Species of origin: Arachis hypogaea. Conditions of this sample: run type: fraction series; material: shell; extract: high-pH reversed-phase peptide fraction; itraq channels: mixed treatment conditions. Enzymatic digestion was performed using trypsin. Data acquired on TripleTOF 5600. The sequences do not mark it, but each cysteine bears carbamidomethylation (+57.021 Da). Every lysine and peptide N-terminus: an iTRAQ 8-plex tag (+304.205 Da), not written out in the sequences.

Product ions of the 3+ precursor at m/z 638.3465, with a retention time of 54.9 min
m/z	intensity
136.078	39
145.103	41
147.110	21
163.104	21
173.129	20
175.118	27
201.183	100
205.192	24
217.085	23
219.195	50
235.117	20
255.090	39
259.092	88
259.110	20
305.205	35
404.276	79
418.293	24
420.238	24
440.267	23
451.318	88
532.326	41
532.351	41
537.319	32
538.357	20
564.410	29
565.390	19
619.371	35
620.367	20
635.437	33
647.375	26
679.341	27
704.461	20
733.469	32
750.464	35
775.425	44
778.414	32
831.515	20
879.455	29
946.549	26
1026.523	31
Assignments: [(175.118, "y1"), (679.341, "y5"), (778.414, "y6"), (879.455, "y7"), (1026.523, "y8"), (418.293, "b1")]
What it could be:
1) LNNAGIFTVEDFLR | fairly confident
Formula: C80[13C]7H137N22[15N]O25